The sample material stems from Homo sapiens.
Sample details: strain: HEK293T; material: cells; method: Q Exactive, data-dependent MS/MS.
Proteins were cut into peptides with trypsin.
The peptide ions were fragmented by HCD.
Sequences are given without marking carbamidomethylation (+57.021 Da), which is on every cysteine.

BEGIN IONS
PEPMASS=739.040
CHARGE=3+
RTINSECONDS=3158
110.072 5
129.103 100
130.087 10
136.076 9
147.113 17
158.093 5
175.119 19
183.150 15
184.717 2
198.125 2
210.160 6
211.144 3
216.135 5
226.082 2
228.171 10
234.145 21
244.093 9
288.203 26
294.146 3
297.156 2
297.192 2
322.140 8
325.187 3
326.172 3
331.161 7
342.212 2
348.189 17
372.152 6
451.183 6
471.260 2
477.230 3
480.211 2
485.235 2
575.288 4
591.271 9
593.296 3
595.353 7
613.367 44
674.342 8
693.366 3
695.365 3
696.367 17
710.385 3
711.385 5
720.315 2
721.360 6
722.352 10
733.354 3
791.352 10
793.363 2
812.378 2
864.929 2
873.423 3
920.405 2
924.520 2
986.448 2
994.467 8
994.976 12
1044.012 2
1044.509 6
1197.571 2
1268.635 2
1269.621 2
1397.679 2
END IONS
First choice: KVNEQLALRNEEAENENSK
How sure: 0.99
Alternative assignments: none close
Modified residues: none; Matched intensity: 50%; Bonds covered: 12 of 18; Source protein: Centrosomal protein of 290 kDa (CEP290, O15078); Measured neutral mass: 2214.098 Da; Residues whose order the peaks leave open: Q5-E11
Peak labels:
y1-H2O	129.103
y1-NH3	130.087
y1	147.113
b2-H2O	210.160
b2-NH3	211.144
y2-H2O	216.135
b2	228.171
y2	234.145
b3-NH3	325.187
y3-NH3	331.161
b3	342.212
y3	348.189
internal NEQ	372.152
b4	471.260
y4	477.230
internal NEQL	485.235
y5	591.271
b6-NH3	695.365
y6	720.315
parent-NH3 3+	733.354
y7	791.352
y8	920.405
y17 2+	994.467
y17 2+ isotope	994.976
y18 2+	1044.012